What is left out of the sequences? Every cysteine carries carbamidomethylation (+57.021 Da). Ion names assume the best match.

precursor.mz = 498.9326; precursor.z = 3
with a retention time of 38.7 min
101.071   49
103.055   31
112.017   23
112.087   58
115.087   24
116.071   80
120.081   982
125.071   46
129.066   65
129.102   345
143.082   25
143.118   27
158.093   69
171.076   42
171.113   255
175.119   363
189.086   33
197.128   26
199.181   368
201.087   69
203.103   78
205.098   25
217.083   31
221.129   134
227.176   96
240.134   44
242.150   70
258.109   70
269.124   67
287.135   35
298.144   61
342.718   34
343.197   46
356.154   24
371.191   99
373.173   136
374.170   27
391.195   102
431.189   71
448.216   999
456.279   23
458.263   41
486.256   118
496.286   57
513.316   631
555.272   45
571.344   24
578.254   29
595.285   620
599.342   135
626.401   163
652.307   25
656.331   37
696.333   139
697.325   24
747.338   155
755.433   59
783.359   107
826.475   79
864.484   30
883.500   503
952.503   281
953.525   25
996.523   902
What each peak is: 112.087: Imm-R-NH3; 120.081: Imm-F; 158.093: y1-NH3; 171.076: internal ST-H2O; 175.119: y1; 189.086: internal ST; 199.181: a2; 205.098: internal FG; 217.083: internal SE; 227.176: b2; 287.135: y2-NH3; 298.144: y5^2; 373.173: internal KED; 374.170: y3-NH3; 391.195: y3; 431.189: y4-NH3; 448.216: y4; 486.256: internal IKED; 571.344: a5; 578.254: y5-NH3; 595.285: y5; 599.342: b5; 696.333: y6; 783.359: y7
ID: LIKEDLSTFGSER
Confidence: very high, 99%
Also possible: none
Modified residues: none; Calculated mass: 1493.7726 Da; Error: +2.3 ppm; Explained intensity: 49%; Backbone bonds with an ion: 8 of 12; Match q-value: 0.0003; From protein: ABC transporter periplasmic substrate-binding protein (TPE_0248, S6A7V5); Residues: 347-359; Measured neutral mass: 1493.776 Da

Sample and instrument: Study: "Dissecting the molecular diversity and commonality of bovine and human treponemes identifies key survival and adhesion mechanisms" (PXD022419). Sample conditions: organism: Treponema pedis; material: cell pellet. Cleaved with trypsin. Analysis was carried out on Q Exactive.